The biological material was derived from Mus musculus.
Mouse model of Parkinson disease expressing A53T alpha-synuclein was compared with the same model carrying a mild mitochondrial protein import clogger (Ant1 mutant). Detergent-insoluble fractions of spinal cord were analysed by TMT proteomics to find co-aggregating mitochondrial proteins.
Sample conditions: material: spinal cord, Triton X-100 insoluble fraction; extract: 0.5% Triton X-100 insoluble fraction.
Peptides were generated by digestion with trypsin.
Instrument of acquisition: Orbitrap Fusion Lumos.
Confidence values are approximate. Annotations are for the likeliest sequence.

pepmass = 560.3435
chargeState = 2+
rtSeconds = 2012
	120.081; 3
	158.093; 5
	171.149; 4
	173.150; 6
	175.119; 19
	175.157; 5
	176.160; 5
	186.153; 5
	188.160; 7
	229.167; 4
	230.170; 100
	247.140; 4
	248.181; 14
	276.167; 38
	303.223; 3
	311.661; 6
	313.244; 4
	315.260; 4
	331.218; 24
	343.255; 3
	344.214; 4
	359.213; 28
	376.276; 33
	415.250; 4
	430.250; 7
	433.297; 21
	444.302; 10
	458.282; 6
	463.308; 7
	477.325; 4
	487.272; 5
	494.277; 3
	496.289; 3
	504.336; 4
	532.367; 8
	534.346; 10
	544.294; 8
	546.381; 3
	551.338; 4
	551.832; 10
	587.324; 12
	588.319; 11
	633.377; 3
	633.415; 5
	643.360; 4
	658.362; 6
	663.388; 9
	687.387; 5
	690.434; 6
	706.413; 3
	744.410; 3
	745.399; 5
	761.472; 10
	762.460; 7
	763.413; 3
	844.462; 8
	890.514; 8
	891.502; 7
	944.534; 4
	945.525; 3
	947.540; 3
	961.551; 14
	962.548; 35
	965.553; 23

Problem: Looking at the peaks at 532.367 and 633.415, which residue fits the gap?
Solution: Spacing 101.048 -> threonine (T), residue mass 101.048.

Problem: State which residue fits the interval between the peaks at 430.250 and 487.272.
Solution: The spacing comes out at 57.022. That corresponds to glycine (G), residue mass 57.021.

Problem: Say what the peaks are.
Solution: y1 +K(+229.16) at 376.276; y2 +G at 433.297; y3 +V at 532.367; y4 +T at 633.415; y5 +G at 690.434; y6 +A at 761.472; b1 +(+229.16)-E at 359.213; b2 +A at 430.250; b3 +G at 487.272; b4 +T at 588.319; b5 +V at 687.387; b6 +G at 744.410; a1 at 331.218; precursor-H2O^2 at 551.338; precursor-NH3^2 at 551.832; intact tag at 230.170

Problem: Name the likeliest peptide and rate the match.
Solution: (+229.16)-EAGTVGK(+229.16) - confident

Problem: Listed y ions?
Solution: y1, y2, y3, y4, y5 and y6.

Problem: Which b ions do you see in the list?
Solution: b1, b2, b3, b4, b5 and b6.

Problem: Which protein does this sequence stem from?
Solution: Ketosamine-3-kinase (Fn3krp, Q8K274), residues 124 to 130.

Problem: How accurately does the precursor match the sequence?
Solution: The theoretical m/z is 560.3423, which gives an error of +2.1 ppm.